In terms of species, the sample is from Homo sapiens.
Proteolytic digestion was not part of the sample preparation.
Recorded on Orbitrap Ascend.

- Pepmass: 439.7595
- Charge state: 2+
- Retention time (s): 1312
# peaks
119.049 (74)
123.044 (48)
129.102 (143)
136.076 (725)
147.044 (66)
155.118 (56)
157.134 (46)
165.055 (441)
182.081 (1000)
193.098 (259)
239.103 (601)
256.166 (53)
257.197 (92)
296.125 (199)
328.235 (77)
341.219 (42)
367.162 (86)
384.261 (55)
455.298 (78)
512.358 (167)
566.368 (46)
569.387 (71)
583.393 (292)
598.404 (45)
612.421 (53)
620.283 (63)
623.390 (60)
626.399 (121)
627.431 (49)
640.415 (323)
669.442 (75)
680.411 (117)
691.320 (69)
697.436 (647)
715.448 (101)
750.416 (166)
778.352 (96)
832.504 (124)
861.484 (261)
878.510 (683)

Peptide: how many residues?
9 residues long.

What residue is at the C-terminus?
Tyrosine, Y.

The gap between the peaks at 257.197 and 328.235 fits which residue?
For a gap of 71.038, the match is alanine (A), with residue mass 71.037.

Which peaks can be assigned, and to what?
136.076 (immonium Y), 182.081 (y1), 239.103 (y2), 256.166 (ALA internal), 257.197 (b2), 296.125 (y3), 328.235 (b3), 367.162 (y4), 384.261 (KALA internal), 512.358 (b5), 566.368 (b6-17), 583.393 (b6), 612.421 (a7), 623.390 (b7-17), 640.415 (b7), 669.442 (a8), 680.411 (b8-17), 697.436 (b8), 750.416 (y8), 878.510 (prec)

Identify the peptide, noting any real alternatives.
KKALAAGGY [99%]

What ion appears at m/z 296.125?
That peak, m/z 296.125, is y3: the last 3 residues (GGY), charge 1+.

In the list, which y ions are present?
y1, y2, y3, y4 and y8.

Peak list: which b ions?
b2, b3, b5, b6, b7 and b8.

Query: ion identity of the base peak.
m/z 182.081 is due to y1, that is, the last residue (Y), charge 1+.